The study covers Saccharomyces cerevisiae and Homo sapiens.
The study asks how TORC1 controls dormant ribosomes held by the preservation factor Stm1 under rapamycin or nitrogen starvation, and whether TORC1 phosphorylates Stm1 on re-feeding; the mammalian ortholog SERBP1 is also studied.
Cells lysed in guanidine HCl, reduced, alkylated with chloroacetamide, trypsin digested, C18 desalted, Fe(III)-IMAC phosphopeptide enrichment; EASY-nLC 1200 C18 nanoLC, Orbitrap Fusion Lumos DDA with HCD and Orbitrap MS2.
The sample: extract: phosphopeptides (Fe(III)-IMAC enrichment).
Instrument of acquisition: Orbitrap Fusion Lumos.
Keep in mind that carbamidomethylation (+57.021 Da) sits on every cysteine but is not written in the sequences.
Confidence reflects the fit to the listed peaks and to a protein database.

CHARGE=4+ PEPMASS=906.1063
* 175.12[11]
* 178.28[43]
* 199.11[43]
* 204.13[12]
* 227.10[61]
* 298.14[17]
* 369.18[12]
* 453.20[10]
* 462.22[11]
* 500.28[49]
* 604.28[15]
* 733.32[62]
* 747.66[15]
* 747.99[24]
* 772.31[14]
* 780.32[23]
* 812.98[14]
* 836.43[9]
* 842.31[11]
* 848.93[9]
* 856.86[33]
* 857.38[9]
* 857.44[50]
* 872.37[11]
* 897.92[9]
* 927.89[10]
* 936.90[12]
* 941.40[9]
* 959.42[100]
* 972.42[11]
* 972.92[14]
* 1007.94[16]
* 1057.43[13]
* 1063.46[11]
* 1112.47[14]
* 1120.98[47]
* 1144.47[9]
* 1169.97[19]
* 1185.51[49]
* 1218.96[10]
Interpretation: unassigned